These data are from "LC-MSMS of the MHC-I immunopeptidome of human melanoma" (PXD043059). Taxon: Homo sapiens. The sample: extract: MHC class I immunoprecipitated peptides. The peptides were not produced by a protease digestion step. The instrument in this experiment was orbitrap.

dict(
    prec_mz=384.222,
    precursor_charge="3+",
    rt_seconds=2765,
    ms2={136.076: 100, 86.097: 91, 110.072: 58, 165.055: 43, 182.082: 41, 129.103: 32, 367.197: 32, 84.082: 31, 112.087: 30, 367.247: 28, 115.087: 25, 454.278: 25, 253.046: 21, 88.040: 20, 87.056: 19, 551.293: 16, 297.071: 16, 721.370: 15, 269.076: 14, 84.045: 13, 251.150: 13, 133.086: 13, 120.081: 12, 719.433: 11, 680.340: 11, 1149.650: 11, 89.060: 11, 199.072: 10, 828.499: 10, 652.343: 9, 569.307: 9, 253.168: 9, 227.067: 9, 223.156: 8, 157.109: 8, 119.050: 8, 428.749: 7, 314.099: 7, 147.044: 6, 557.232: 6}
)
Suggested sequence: HLQALRHLY
Probability correct: 99%
Modifications: none; Chemical formula: C53H83N17O12; Calculated monoisotopic mass: 1149.6407 Da; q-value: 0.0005; Species: Homo sapiens
Interpreted peaks: 84.045 (imm(Q-NH3)) | 86.097 (imm(L/I)) | 110.072 (imm(H)) | 112.087 (imm(R-NH3)) | 136.076 (imm(Y)) | 182.082 (y1+) | 223.156 (a2+) | 251.150 (b2+) | 428.749 (b7++) | 719.433 (b6+)